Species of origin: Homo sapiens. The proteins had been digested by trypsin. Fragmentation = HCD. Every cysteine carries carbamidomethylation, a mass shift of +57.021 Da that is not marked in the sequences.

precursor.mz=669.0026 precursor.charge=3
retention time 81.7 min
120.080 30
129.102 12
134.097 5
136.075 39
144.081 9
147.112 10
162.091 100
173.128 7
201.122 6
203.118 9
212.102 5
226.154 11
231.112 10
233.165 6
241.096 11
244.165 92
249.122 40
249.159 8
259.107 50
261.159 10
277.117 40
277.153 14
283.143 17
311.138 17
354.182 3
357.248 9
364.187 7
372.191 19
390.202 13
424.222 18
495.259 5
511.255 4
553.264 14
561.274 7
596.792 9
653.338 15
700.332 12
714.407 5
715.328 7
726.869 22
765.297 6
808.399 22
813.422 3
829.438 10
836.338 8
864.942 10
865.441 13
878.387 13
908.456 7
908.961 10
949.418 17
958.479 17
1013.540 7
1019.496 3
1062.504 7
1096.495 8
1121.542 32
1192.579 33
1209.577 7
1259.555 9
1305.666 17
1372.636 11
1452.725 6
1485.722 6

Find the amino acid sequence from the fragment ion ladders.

Neutral precursor mass: 2003.986 Da, from m/z 669.0026 at charge 3+.

From the C-terminus, the y series, with water plus one proton (19.018) as its origin:
y1 147.112: +128.094 = K
y2 244.165: +97.053 = P
y3 357.248: +113.083 = L/I
y? 714.407: +357.159 = residues not identified by this step
y? 829.438: +115.031 = D
y? 958.479: +129.041 = E
y? 1121.542: +163.063 = Y
y? 1192.579: +71.037 = A
y? 1305.666: +113.087 = L/I
y? 1452.725: +147.059 = F
The gap from the last y ion to the whole peptide (MH+) is 552.27, which corresponds to residues not identified by this step

b-ion series, N-terminus onward, starting at 1.007 (a proton):
b2 277.117: +276.110 = possibly E + F
b3 390.202: +113.085 = L/I
b4 553.264: +163.062 = Y
b5 700.332: +147.068 = F
b6 813.422: +113.090 = L/I

Sequence with mass gaps: [gap 276.110]LYFLAYED[gap 357.159]LPK. Mass does not tell L from I, so L stands for either.

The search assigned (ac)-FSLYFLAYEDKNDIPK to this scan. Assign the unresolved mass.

(ac)-FS weighs 276.111, for the gap of 276.110.
KND weighs 357.165, for the gap of 357.159.
Peptide mass: 2003.988 Da (calculated).

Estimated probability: 0.99
Annotation:
mz,ion
120.080,imm(F)
129.102,y1-H2O
136.075,imm(Y)
147.112,y1
162.091,a1
173.128,int SL-CO
201.122,int SL
226.154,y2-H2O
233.165,int FL-CO
244.165,y2
249.122,a2
249.159,int LY-CO
259.107,b2-H2O
261.159,int FL
277.117,b2
277.153,int LY
283.143,int YF-CO
311.138,int YF
357.248,y3
364.187,int SLY
372.191,b3-H2O
390.202,b3
424.222,int LYF
495.259,int YFLA
511.255,int SLYF
553.264,b4
561.274,y9++
596.792,y10++
653.338,y11++
700.332,b5
714.407,y6
726.869,y12++
808.399,y13++
813.422,b6
829.438,y7
864.942,y14++
865.441,y14++ isotope
908.456,y15++
908.961,y15++ isotope
958.479,y8
1121.542,y9
1192.579,y10
1305.666,y11
1452.725,y12